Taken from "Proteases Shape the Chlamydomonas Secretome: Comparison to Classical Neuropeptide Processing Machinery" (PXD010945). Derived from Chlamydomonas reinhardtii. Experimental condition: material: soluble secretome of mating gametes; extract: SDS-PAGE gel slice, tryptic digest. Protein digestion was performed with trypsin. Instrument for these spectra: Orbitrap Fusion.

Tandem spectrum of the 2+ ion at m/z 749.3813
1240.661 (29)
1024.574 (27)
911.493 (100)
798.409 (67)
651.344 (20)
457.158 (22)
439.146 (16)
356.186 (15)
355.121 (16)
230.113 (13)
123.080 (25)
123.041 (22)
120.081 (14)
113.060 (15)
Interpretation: QEDTIIFSFIER
Probability: 90%
Modifications: none; Molecular formula: C68H104N16O22; Intensity explained: 77%; Protein: chorismate mutase (CHLRE_03g155200v5, A8J7L1); Species: Chlamydomonas reinhardtii; Precursor neutral mass: 1496.748 Da; Order not shown by the fragments: Q1-E2, D3-T4, S8-R12
Identified fragments: 120.081 Imm-F, 230.113 a2, 355.121 b3-H2O, 457.158 b4-NH3, 651.344 y5, 798.409 y6, 911.493 y7, 1024.574 y8, 1240.661 y10